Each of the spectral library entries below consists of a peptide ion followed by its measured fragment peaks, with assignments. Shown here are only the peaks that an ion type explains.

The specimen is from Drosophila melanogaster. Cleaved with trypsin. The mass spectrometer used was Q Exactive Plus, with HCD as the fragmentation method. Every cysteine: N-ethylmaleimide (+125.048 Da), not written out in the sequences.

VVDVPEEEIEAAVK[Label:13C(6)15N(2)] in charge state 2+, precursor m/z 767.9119
1) ion 137.117: 4 <y1-H2O>
2) ion 155.127: 3 <y1>
3) ion 171.149: 26 <a2>
4) ion 187.108: 12 <int(VD-CO)>
5) ion 199.144: 28 <b2>
6) ion 215.103: 3 <int(VD)>
7) ion 215.139: 6 <int(EI-CO)>
8) ion 227.103: 3 <int(PE)>
9) ion 243.134: 10 <int(EI)>
10) ion 254.196: 2 <y2>
11) ion 314.171: 96 <b3>
12) ion 325.233: 2 <y3>
13) ion 356.146: 2 <int(PEE)>
14) ion 385.245: 25 <a4>
15) ion 396.270: 3 <y4>
16) ion 411.224: 2 <int(VDVP)>
17) ion 413.240: 12 <b4>
18) ion 485.188: 4 <int(PEEE)>
19) ion 525.312: 3 <y5>
20) ion 552.788: 1 <y10-H2O++>
21) ion 561.793: 30 <y10++>
22) ion 598.274: 2 <int(PEEEI)>
23) ion 611.327: 4 <y11++>
24) ion 638.399: 2 <y6>
25) ion 727.316: 3 <int(PEEEIE)>
26) ion 896.484: 5 <y8>
27) ion 1025.526: 4 <y9>
28) ion 1122.578: 100 <y10>
29) ion 1221.652: 3 <y11>
30) ion 1336.674: 21 <y12>
Chance of being right: 99%

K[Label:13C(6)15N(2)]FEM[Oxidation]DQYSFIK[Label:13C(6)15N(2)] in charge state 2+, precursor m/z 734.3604
1) ion 102.055: 8 <imm E>
2) ion 120.081: 35 <imm F>
3) ion 136.076: 40 <imm Y>
4) ion 137.117: 100 <y1-H2O>
5) ion 155.127: 47 <y1>
6) ion 268.211: 22 <y2>
7) ion 284.184: 9 <b2>
8) ion 413.229: 6 <b3>
9) ion 415.279: 8 <y3>
10) ion 496.266: 6 <b4-CH4SO>
11) ion 502.312: 13 <y4>
12) ion 518.222: 6 <b8-H2O++>
13) ion 665.373: 5 <y5>
14) ion 675.294: 8 <b5>
15) ion 702.363: 85 <precursor-CH4SO++>
16) ion 725.353: 26 <precursor-H2O++>
17) ion 793.427: 20 <y6>
18) ion 908.462: 8 <y7>
19) ion 966.410: 6 <b7>
20) ion 991.500: 6 <y8-CH4SO>
21) ion 1035.431: 8 <b8-H2O>
22) ion 1053.445: 10 <b8>
23) ion 1055.508: 7 <y8>
24) ion 1120.544: 12 <y9-CH4SO>
25) ion 1136.515: 6 <b9-CH4SO>
26) ion 1182.498: 5 <b9-H2O>
27) ion 1184.538: 16 <y9>
28) ion 1200.515: 26 <b9>
29) ion 1249.595: 6 <b10-CH4SO>
30) ion 1267.609: 14 <y10-CH4SO>
31) ion 1313.596: 12 <b10>
32) ion 1331.612: 18 <y10>
Chance of being right: 99%

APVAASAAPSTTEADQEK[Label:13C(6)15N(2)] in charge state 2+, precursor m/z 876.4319
1) ion 137.116: 2 <y1-H2O>
2) ion 141.102: 5 <a2>
3) ion 155.127: 1 <y1>
4) ion 169.097: 13 <b2>
5) ion 169.134: 6 <int(PV-CO)>
6) ion 197.129: 6 <int(PV)>
7) ion 230.114: 2 <int(AAS)>
8) ion 240.135: 2 <int(AAP)>
9) ion 240.171: 2 <a3>
10) ion 250.155: 2 <b3-H2O>
11) ion 268.166: 24 <b3>
12) ion 284.170: 1 <y2>
13) ion 301.151: 4 <int(AASA)>
14) ion 311.208: 7 <a4>
15) ion 327.167: 1 <int(SAAP)>
16) ion 339.203: 35 <b4>
17) ion 382.245: 9 <a5>
18) ion 394.218: 1 <y3-H2O>
19) ion 410.240: 20 <b5>
20) ion 412.227: 3 <y3>
21) ion 426.236: 5 <int(PVAAS)>
22) ion 469.277: 2 <a6>
23) ion 479.262: 15 <b6-H2O>
24) ion 497.273: 12 <b6>
25) ion 527.256: 4 <y4>
26) ion 540.314: 3 <a7>
27) ion 550.299: 17 <b7-H2O>
28) ion 557.262: 2 <y10++>
29) ion 568.310: 21 <b7>
30) ion 592.782: 1 <y11++>
31) ion 598.293: 5 <y5>
32) ion 611.353: 3 <a8>
33) ion 621.336: 10 <b8-H2O>
34) ion 639.347: 27 <b8>
35) ion 727.334: 2 <y6>
36) ion 828.380: 3 <y7>
37) ion 832.399: 1 <y17-NH3++>
38) ion 840.915: 3 <y17++>
39) ion 867.428: 6 <precursor-H2O++>
40) ion 929.434: 3 <y8>
41) ion 1016.466: 4 <y9>
42) ion 1095.510: 3 <y10-H2O>
43) ion 1113.516: 100 <y10>
44) ion 1166.540: 2 <y11-H2O>
45) ion 1184.553: 38 <y11>
46) ion 1255.590: 19 <y12>
47) ion 1324.614: 1 <y13-H2O>
48) ion 1342.623: 28 <y13>
49) ion 1413.660: 17 <y14>
50) ion 1484.698: 13 <y15>
51) ion 1583.769: 4 <y16>
Chance of being right: 99%

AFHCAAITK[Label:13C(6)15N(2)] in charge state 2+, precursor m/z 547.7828
1) ion 86.097: 26 <imm L/I>
2) ion 110.072: 30 <imm H>
3) ion 120.081: 68 <imm F>
4) ion 137.117: 22 <y1-H2O>
5) ion 155.127: 27 <y1>
6) ion 157.133: 2 <int(AI-CO)>
7) ion 185.128: 4 <int(AI)>
8) ion 191.118: 32 <a2>
9) ion 219.113: 6 <b2>
10) ion 238.164: 7 <y2-H2O>
11) ion 256.175: 22 <y2>
12) ion 285.135: 4 <int(FH)>
13) ion 338.161: 7 <b3-H2O>
14) ion 356.172: 16 <b3>
15) ion 366.124: 3 <int(HC)>
16) ion 369.260: 3 <y3>
17) ion 371.139: 3 <int(CAA)>
18) ion 429.723: 2 <y7-H2O++>
19) ion 438.729: 100 <y7++>
20) ion 440.297: 2 <y4>
21) ion 508.197: 4 <int(HCAA)>
22) ion 511.334: 6 <y5>
23) ion 512.263: 17 <y8++>
24) ion 538.778: 3 <precursor-H2O++>
25) ion 584.229: 3 <b4>
26) ion 655.269: 5 <b5>
27) ion 726.303: 15 <b6>
28) ion 739.390: 28 <y6>
29) ion 811.391: 3 <a7>
30) ion 839.389: 8 <b7>
31) ion 876.450: 19 <y7>
Chance of being right: 99%

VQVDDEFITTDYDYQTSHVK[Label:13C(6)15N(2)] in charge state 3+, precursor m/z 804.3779
1) ion 187.144: 6 <int(IT-CO)>
2) ion 197.129: 6 <int(IT-H2O)>
3) ion 200.139: 11 <a2>
4) ion 211.108: 32 <b2-NH3>
5) ion 215.139: 5 <int(IT)>
6) ion 228.135: 100 <b2>
7) ion 231.061: 4 <int(DD)>
8) ion 245.077: 9 <int(DE)>
9) ion 254.195: 6 <y2>
10) ion 277.119: 6 <int(EF)>
11) ion 327.203: 7 <b3>
12) ion 330.130: 5 <int(VDD)>
13) ion 344.197: 8 <int(FIT-H2O)>
14) ion 360.104: 19 <int(DDE)>
15) ion 362.208: 4 <int(FIT)>
16) ion 391.255: 7 <y3>
17) ion 392.145: 12 <int(DEF)>
18) ion 459.171: 8 <int(VDDE)>
19) ion 478.288: 12 <y4>
20) ion 507.173: 26 <int(DDEF)>
21) ion 574.778: 6 <y9++>
22) ion 579.334: 18 <y5>
23) ion 632.292: 5 <y10++>
24) ion 682.813: 8 <y11++>
25) ion 686.298: 5 <b6>
26) ion 690.362: 5 <y6-NH3>
27) ion 707.394: 11 <y6>
28) ion 733.339: 13 <y12++>
29) ion 789.877: 12 <y13++>
30) ion 833.366: 11 <b7>
31) ion 863.415: 13 <y14++>
32) ion 870.456: 21 <y7>
33) ion 928.438: 6 <b8-H2O>
34) ion 946.456: 7 <b8>
35) ion 985.484: 27 <y8>
36) ion 1042.960: 14 <y17++>
37) ion 1083.482: 5 <y18-H2O++>
38) ion 1092.497: 36 <y18++>
39) ion 1148.018: 5 <y19-NH3++>
40) ion 1148.546: 33 <b10>
41) ion 1263.575: 32 <b11>
42) ion 1364.623: 42 <y11>
43) ion 1447.662: 4 <y12-H2O>
44) ion 1465.670: 76 <y12>
45) ion 1578.756: 23 <y13>
46) ion 1725.815: 4 <y14>
Chance of being right: 99%